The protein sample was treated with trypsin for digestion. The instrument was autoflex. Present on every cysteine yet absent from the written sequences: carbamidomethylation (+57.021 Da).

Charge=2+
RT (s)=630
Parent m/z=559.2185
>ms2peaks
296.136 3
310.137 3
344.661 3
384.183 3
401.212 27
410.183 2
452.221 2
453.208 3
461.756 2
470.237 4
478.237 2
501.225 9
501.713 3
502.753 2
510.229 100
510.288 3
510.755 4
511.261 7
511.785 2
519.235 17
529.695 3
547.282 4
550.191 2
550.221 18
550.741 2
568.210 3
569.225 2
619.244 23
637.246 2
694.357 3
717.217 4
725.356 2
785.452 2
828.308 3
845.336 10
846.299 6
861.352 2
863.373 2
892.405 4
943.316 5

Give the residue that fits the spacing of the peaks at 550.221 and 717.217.
The match is serine (S) with phosphorylation: gap 166.996, residue mass 166.998.

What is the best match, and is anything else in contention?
{"RDYDS(ph)PER": "almost certain"}

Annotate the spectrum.
384.18 (y3-NH3), 401.21 (y3), 470.24 (y4-H3PO4), 510.23 (p-H3PO4++), 550.22 (b4), 568.21 (y4), 619.24 (b5-H3PO4), 717.22 (b5), 845.34 (b7-H3PO4), 846.30 (y6), 943.32 (b7)

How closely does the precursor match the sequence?
A theoretical m/z of 559.2191 puts the error at -1.1 ppm.

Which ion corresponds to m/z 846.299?
The ion y6 accounts for m/z 846.299: the last 6 residues (YDSPER), charge 1+.